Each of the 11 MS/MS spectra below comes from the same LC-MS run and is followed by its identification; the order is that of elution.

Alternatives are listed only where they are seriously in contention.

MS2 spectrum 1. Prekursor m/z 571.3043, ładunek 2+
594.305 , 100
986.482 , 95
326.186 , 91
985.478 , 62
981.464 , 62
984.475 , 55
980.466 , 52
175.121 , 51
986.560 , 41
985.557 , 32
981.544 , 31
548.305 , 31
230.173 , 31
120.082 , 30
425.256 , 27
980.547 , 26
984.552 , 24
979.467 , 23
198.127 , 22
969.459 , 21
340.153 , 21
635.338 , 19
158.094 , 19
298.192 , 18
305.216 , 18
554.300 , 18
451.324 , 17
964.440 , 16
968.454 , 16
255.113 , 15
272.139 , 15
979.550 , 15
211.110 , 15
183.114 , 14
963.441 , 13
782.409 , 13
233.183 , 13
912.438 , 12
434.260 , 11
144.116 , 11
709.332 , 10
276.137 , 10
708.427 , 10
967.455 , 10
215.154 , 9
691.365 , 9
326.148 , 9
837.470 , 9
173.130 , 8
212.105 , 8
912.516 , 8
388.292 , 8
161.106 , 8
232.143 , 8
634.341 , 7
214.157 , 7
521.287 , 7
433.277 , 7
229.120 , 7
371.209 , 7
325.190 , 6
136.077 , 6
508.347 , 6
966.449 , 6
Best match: [TMTpro]-QDSFQGR
How sure: 99%
Fragment assignments: 120.08 = imm(F), 158.09 = y1-NH3, 175.12 = y1, 232.14 = y2, 305.22 = intact tag, 433.28 = b1, 548.31 = b2, 594.31 = y5, 635.34 = b3, 709.33 = y6, 782.41 = b4

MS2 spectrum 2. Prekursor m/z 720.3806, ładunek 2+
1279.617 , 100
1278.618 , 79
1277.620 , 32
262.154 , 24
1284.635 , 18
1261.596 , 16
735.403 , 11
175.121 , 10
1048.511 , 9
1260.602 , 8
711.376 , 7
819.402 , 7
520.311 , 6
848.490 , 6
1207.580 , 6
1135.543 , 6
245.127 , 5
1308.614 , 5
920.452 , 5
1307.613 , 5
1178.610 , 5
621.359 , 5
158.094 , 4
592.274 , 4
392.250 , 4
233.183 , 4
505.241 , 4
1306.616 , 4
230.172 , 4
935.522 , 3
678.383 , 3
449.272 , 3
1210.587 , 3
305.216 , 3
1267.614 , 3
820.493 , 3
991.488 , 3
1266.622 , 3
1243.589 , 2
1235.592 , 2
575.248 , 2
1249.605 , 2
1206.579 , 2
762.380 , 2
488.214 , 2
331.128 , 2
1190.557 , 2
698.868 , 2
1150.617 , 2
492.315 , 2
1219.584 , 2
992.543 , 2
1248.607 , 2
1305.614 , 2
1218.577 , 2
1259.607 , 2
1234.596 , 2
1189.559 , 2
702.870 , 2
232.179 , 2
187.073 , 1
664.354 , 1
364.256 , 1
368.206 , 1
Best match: [TMTpro]-SGATGGLSGGESR
How sure: 99%
Fragment assignments: 158.09 = y1-NH3, 175.12 = y1, 245.13 = y2-NH3, 262.15 = y2, 305.22 = intact tag, 331.13 = int(SGGE), 364.26 = a1, 392.25 = b1, 449.27 = b2, 488.21 = y5-NH3, 492.32 = a3, 505.24 = y5, 520.31 = b3, 575.25 = y6-NH3, 592.27 = y6, 621.36 = b4, 678.38 = b5, 711.38 = p-H2O^2, 735.40 = b6, 762.38 = y8, 819.40 = y9, 820.49 = a7, 848.49 = b7, 920.45 = y10, 935.52 = b8, 991.49 = y11, 992.54 = b9, 1048.51 = y12, 1150.62 = a11, 1178.61 = b11

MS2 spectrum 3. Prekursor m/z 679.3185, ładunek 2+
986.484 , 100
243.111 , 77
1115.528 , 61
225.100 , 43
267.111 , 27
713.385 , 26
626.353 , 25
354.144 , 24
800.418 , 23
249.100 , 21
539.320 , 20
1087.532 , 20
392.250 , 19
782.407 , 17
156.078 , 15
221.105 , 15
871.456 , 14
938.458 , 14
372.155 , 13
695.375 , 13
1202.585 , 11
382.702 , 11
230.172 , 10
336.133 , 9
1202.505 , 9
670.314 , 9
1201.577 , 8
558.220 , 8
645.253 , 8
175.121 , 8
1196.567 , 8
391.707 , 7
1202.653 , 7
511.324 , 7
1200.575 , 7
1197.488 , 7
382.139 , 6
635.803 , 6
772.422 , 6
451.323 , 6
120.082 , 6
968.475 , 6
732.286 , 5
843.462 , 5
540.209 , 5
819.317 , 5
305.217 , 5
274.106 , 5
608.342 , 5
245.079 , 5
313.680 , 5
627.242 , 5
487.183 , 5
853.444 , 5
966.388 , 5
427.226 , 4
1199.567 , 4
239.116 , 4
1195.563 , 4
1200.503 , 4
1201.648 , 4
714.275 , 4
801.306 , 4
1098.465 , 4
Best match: [TMTpro]-SFSSSADEHS
How sure: 99%
Fragment assignments: 120.08 = imm(F), 225.10 = y2-H2O, 239.12 = int(EH-CO), 243.11 = y2, 245.08 = int(DE), 249.10 = int(EH-H2O), 267.11 = int(EH), 274.11 = int(SAD), 305.22 = intact tag, 354.14 = y3-H2O, 372.16 = y3, 382.14 = int(DEH), 392.25 = b1, 487.18 = y4, 511.32 = a2, 539.32 = b2, 540.21 = y5-H2O, 558.22 = y5, 608.34 = b3-H2O, 626.35 = b3, 627.24 = y6-H2O, 645.25 = y6, 670.31 = p-H2O^2, 695.38 = b4-H2O, 713.39 = b4, 714.28 = y7-H2O, 732.29 = y7, 772.42 = a5, 782.41 = b5-H2O, 800.42 = b5, 801.31 = y8-H2O, 819.32 = y8, 843.46 = a6, 853.44 = b6-H2O, 871.46 = b6, 966.39 = y9, 968.48 = b7-H2O, 986.48 = b7, 1087.53 = a8, 1115.53 = b8

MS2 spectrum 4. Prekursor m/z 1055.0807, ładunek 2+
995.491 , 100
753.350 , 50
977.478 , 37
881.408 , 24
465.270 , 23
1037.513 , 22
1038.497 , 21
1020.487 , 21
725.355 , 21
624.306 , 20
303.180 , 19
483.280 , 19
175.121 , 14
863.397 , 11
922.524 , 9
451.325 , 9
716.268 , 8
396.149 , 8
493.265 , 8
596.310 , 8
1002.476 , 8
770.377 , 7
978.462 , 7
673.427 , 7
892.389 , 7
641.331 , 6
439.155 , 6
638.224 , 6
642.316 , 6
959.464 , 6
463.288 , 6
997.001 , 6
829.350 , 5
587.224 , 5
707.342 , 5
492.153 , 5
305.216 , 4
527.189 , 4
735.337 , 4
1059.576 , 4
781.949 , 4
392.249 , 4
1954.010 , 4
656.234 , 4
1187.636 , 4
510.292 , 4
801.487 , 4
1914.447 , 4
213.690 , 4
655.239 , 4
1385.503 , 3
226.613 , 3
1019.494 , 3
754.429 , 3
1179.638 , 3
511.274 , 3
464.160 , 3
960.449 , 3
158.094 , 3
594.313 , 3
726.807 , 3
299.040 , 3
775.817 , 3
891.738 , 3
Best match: [TMTpro]-SAPIQEEQPASSEK[TMTpro]
How sure: 90%
Fragment assignments: 305.22 = intact tag, 392.25 = b1, 451.33 = y1, 463.29 = b2, 673.43 = b4, 754.43 = y4, 801.49 = b5, 922.52 = y6, 1059.58 = b7, 1179.64 = y8, 1187.64 = b8

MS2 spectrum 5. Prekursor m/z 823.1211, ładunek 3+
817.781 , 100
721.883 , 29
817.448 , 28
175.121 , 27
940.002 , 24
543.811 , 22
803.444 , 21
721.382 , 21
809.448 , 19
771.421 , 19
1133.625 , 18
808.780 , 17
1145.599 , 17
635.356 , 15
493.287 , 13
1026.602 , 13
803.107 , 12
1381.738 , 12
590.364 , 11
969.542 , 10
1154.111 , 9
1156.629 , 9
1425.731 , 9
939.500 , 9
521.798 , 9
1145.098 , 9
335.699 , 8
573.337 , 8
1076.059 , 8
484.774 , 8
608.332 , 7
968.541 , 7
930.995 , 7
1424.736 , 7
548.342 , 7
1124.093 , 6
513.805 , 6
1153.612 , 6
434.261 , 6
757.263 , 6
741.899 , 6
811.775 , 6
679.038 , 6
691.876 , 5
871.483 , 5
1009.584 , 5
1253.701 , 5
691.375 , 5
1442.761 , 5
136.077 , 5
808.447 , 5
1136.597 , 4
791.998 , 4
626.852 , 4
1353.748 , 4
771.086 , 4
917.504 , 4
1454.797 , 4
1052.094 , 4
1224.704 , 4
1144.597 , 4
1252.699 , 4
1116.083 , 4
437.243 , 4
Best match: [TMTpro]-ERPPIEPEETPPRPSLYR
How sure: 90%
Fragment assignments: 136.08 = imm(Y), 175.12 = y1, 335.70 = b3-NH3^2, 434.26 = b1, 437.24 = int(PPIE), 484.77 = y8-NH3^2, 493.29 = y8^2, 513.81 = b6^2, 543.81 = y9^2, 573.34 = b2-NH3, 590.36 = b2, 608.33 = y10^2, 626.85 = b8^2, 635.36 = y5, 691.38 = b9^2, 691.88 = b9^2 iso1, 721.38 = y12^2, 721.88 = y12^2 iso1, 741.90 = b10^2, 817.45 = p-NH3^3, 871.48 = y7-NH3, 931.00 = y16-NH3^2, 939.50 = y16^2, 968.54 = y8-NH3, 1026.60 = b6, 1224.70 = a8, 1252.70 = b8, 1253.70 = b8 iso1, 1353.75 = a9, 1381.74 = b9, 1424.74 = y12-NH3, 1425.73 = y12-NH3 iso1

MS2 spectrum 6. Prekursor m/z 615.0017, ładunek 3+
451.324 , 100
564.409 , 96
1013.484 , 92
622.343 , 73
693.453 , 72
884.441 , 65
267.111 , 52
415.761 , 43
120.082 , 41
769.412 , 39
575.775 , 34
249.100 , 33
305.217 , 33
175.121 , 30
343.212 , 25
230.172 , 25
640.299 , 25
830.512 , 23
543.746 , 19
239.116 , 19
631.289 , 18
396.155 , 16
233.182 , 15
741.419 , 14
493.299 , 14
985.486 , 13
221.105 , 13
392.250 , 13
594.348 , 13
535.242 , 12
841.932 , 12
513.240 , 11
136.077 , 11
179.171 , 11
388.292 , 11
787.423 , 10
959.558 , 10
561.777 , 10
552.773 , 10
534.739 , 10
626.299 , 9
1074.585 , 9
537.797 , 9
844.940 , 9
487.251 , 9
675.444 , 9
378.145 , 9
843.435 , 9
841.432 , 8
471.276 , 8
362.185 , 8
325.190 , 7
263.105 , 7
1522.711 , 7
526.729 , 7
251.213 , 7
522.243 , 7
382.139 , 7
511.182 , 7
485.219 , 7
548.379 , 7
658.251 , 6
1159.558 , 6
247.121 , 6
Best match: [TMTpro]-EDVGANMEEIK[TMTpro]
How sure: 90%
Fragment assignments: 305.22 = intact tag, 451.32 = y1, 564.41 = y2, 675.44 = y3-H2O, 693.45 = y3

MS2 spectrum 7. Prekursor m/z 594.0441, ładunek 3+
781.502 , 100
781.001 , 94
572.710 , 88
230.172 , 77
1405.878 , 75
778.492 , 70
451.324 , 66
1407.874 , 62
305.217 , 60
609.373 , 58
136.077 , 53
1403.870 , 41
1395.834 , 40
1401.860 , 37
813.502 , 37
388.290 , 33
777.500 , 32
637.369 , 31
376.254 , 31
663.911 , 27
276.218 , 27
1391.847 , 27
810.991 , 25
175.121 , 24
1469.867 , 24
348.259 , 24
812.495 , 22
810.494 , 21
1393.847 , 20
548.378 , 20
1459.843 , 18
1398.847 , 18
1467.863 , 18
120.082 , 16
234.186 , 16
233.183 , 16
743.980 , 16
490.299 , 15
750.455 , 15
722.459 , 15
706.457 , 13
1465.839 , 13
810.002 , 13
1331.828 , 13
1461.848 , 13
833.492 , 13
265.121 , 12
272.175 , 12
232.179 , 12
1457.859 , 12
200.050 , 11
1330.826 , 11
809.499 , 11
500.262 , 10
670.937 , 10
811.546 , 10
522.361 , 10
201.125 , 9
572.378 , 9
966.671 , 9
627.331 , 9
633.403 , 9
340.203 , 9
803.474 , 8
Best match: [TMTpro]-AGGFLM[Oxidation]K[TMTpro]K[TMTpro]
How sure: 90%
Fragment assignments: 120.08 = imm(F), 305.22 = intact tag, 348.26 = a1, 376.25 = b1, 451.32 = y1, 490.30 = b3, 572.38 = y4^2, 572.71 = p-CH4SO^3, 609.37 = a4, 637.37 = b4, 722.46 = a5, 750.46 = b5, 833.49 = b6-CH4SO, 966.67 = y3-CH4SO, 1330.83 = y6-NH3, 1331.83 = y6-NH3 iso1

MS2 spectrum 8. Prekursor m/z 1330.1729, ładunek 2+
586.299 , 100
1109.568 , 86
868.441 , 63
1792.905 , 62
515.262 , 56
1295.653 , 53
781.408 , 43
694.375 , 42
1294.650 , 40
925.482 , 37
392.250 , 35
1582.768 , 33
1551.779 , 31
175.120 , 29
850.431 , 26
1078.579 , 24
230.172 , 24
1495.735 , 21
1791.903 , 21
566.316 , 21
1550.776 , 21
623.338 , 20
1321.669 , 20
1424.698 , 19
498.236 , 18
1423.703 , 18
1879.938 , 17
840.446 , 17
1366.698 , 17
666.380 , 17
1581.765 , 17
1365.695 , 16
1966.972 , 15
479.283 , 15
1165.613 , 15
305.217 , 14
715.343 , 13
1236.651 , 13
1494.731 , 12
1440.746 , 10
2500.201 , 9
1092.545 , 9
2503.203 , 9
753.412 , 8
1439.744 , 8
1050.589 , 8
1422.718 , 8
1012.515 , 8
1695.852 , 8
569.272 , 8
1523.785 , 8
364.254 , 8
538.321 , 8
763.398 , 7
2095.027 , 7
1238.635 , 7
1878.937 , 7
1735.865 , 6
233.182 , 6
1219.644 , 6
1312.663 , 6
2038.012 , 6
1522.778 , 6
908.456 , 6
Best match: [TMTpro]-SSSGASSPLSAEGQPSPLEAPNER
How sure: 99%
Fragment assignments: 175.12 = y1, 305.22 = intact tag, 364.25 = a1, 392.25 = b1, 479.28 = b2, 498.24 = y4-NH3, 515.26 = y4, 538.32 = a3, 566.32 = b3, 569.27 = y5-NH3, 586.30 = y5, 623.34 = b4, 666.38 = a5, 694.38 = b5, 715.34 = y6, 753.41 = a6, 763.40 = b6-H2O, 781.41 = b6, 840.45 = a7, 850.43 = b7-H2O, 868.44 = b7, 908.46 = y8-NH3, 925.48 = y8, 1012.52 = y9, 1050.59 = a9, 1078.58 = b9, 1092.55 = y10-NH3, 1109.57 = y10, 1165.61 = b10, 1236.65 = b11, 1294.65 = y12, 1295.65 = y12 iso1, 1321.67 = p-NH3^2, 1365.70 = b12, 1366.70 = b12 iso1, 1422.72 = b13, 1423.70 = y13, 1424.70 = y13 iso1, 1494.73 = y14, 1495.74 = y14 iso1, 1522.78 = a14, 1523.79 = a14 iso1, 1550.78 = b14, 1551.78 = b14 iso1, 1581.77 = y15, 1791.90 = y17, 1878.94 = y18

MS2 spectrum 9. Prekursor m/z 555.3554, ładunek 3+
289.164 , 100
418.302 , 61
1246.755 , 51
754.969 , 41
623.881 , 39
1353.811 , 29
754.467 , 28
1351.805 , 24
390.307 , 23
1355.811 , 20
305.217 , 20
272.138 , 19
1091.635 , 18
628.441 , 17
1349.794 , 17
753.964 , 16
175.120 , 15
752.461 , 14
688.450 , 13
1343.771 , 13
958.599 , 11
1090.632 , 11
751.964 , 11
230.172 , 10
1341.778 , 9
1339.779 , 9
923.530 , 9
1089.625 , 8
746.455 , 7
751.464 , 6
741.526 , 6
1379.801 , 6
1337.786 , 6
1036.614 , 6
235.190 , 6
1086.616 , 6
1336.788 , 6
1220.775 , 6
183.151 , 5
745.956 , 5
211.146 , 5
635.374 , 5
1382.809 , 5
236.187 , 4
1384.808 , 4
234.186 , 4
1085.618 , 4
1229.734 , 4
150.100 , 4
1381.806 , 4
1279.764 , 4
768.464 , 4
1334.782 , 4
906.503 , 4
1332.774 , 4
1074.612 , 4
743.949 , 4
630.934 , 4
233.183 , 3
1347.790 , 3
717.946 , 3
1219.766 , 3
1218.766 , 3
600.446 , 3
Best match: [TMTpro]-LPLLSK[TMTpro]DNR
How sure: 99%
Fragment assignments: 175.12 = y1, 183.15 = int(PL-CO), 211.15 = int(PL), 272.14 = y2-NH3, 289.16 = y2, 305.22 = intact tag, 390.31 = a1, 418.30 = b1, 600.45 = a3, 623.88 = y8^2, 628.44 = b3, 630.93 = b6^2, 635.37 = int(SK[TMTpro]D), 688.45 = b7^2, 741.53 = b4, 906.50 = y5-NH3, 923.53 = y5, 958.60 = int(PLLSK[TMTpro]D), 1036.61 = y6, 1229.73 = y8-NH3, 1246.76 = y8

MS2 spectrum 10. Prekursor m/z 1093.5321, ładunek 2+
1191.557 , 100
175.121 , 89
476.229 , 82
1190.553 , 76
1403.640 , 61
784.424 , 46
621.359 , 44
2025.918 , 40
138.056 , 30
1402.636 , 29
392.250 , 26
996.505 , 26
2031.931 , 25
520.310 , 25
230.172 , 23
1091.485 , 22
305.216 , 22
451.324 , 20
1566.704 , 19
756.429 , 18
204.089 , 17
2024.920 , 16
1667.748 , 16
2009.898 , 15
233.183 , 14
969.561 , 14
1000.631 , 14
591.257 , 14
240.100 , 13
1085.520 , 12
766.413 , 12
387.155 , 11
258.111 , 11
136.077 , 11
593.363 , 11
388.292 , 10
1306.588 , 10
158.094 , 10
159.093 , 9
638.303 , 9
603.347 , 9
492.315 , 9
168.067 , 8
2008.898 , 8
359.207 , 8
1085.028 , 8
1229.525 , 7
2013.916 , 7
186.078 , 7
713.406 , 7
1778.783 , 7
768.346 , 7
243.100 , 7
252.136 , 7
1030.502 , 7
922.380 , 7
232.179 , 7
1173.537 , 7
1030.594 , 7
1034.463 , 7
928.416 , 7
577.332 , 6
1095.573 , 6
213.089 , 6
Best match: [TMTpro]-SQTYPDVGLSNEDWDR
How sure: 99%
Fragment assignments: 136.08 = imm(Y), 158.09 = y1-NH3, 159.09 = imm(W), 175.12 = y1, 213.09 = int(PD), 305.22 = intact tag, 392.25 = b1, 476.23 = y3, 492.32 = a2, 520.31 = b2, 591.26 = y4, 593.36 = a3, 603.35 = b3-H2O, 621.36 = b3, 756.43 = a4, 766.41 = b4-H2O, 784.42 = b4, 996.51 = b6, 1034.46 = y8, 1091.49 = y9, 1095.57 = b7, 1173.54 = y10-NH3, 1190.55 = y10, 1191.56 = y10 iso1, 1402.64 = y12

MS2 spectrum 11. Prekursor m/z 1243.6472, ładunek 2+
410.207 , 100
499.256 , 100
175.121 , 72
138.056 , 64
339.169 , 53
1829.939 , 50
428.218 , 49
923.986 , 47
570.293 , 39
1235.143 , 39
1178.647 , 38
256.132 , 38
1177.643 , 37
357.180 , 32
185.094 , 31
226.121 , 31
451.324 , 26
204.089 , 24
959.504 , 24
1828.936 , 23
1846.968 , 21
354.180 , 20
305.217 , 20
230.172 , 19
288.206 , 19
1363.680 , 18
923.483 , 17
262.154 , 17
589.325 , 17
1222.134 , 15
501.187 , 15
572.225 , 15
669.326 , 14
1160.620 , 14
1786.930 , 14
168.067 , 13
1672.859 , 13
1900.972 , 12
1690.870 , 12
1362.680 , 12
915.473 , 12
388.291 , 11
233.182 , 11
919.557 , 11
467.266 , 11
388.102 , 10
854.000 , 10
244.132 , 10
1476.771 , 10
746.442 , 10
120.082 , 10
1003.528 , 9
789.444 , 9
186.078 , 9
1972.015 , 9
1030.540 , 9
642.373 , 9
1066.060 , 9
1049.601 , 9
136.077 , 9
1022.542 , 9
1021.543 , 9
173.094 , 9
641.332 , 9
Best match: [Acetyl]-AAATAAAAPQQLSDEELFSQLRR
How sure: 90%
Fragment assignments: 120.08 = imm(F), 173.09 = int(AT), 175.12 = y1, 185.09 = b2, 226.12 = int(PQ), 244.13 = int(AAT), 256.13 = b3, 339.17 = b4-H2O, 354.18 = int(PQQ), 357.18 = b4, 410.21 = b5-H2O, 428.22 = b5, 467.27 = int(PQQL), 499.26 = b6, 570.29 = b7, 641.33 = b8, 642.37 = y5-NH3, 669.33 = int(PQQLSD), 789.44 = y6-NH3, 919.56 = y7, 923.48 = y15^2, 1160.62 = y9-NH3, 1177.64 = y9, 1178.65 = y9 iso1, 1235.14 = p-NH3^2, 1362.68 = y11-NH3, 1363.68 = y11-NH3 iso1, 1828.94 = y15-NH3

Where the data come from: Derived from Mus musculus. enzyme=trypsin. The fragmentation method was HCD, and the measurements were made on Orbitrap Exploris 480.